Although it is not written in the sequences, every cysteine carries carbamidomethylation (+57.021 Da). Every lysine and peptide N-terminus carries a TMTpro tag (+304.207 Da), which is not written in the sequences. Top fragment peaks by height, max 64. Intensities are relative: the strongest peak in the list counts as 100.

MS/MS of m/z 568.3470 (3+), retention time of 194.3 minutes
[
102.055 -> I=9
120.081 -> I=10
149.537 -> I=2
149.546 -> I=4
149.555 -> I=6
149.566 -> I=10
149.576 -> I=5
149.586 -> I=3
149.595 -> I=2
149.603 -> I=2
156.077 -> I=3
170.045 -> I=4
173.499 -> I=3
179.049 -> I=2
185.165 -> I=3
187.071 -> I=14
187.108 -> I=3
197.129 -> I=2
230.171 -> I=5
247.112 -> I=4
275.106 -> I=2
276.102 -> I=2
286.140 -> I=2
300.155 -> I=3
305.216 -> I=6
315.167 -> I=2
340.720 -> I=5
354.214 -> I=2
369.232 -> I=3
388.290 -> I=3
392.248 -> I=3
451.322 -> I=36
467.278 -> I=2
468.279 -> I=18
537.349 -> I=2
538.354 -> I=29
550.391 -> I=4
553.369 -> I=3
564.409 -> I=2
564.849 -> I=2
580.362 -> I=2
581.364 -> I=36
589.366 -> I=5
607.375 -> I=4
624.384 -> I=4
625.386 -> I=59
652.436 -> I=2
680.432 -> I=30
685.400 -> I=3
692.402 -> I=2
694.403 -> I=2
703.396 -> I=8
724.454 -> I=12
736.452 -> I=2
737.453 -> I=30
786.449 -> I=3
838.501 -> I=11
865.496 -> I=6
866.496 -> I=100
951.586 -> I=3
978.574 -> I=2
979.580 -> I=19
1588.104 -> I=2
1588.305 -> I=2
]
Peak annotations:
* 451.32 = y1 +K
* 538.35 = y2 +S
* 625.39 = y3 +S
* 724.45 = y4 +V
* 468.28 = b1 +Y
* 581.36 = b2 +L
* 680.43 = b3 +V
* 737.45 = b4 +G
* 866.50 = b5 +E
* 979.58 = b6 +L
* 607.38 = y3-H2O
* 354.21 = y4-NH3 2+
* 553.37 = a2
* 652.44 = a3
* 838.50 = a5
* 951.59 = a6
* 187.07 = int. GE
* 187.11 = int. VS
* 286.14 = int. VGE
* 300.16 = int. GEL
* 102.06 = immonium E
* 305.22 = tag ion
Putative peptide: YLVGELVSSK - 0.99
Modifications: only the fixed ones
Formula: C66[13C]14H133N13[15N]4O22
Cleavages seen: 9 of 9
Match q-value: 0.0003
Organism: Mus musculus
Neutral mass: 1702.019 Da

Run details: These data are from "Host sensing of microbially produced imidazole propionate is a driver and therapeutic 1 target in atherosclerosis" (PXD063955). Species: Mus musculus. Digestion protease: trypsin. MS2 spectra: HCD, acquired on Orbitrap Fusion.